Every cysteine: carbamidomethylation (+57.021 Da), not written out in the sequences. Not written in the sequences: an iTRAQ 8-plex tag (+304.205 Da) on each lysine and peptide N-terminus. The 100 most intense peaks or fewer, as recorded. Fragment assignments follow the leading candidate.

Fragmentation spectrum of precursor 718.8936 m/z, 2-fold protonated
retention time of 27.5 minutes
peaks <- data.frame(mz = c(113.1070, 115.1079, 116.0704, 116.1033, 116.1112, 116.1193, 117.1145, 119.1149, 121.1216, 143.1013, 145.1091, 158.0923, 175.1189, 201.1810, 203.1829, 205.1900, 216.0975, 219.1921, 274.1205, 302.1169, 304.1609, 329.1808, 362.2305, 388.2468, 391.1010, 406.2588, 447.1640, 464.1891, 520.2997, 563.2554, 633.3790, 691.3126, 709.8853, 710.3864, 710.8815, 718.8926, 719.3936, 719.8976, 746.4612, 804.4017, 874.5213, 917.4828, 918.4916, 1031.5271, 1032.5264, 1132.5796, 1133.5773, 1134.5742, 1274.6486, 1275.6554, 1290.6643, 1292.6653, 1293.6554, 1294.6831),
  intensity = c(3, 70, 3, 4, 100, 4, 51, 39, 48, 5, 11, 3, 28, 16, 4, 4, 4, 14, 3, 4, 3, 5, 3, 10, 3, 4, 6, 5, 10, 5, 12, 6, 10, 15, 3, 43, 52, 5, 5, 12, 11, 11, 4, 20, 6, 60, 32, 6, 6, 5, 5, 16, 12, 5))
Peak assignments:
175.1189	y1
304.1609	y2
464.1891	y3
563.2554	y4
691.3126	y5
804.4017	y6
917.4828	y7
1031.5271	y8
406.2588	b1
520.2997	b2
633.3790	b3
746.4612	b4
874.5213	b5
158.0923	y1-17
447.1640	y3-17
709.8853	prec-18^2
710.3864	prec-17^2
718.8926	prec^2
113.1070	tag reporter
115.1079	tag reporter
116.1033	tag reporter
116.1112	tag reporter
116.1193	tag reporter
117.1145	tag reporter
119.1149	tag reporter
121.1216	tag reporter
710.8815	prec-17^2 iso1
719.3936	prec^2 iso1
719.8976	prec^2 iso2
918.4916	y7 iso1
1032.5264	y8 iso1
First choice: TNLLQVCER (prob. 0.99)
Theoretical neutral mass: 1435.7760 Da | Mass error: -2.3 ppm | Explained intensity: 72% | Cleavages seen: 8 of 8 | Order taken from the database: none

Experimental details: The protein sample was treated with trypsin for digestion. Run on Q Exactive.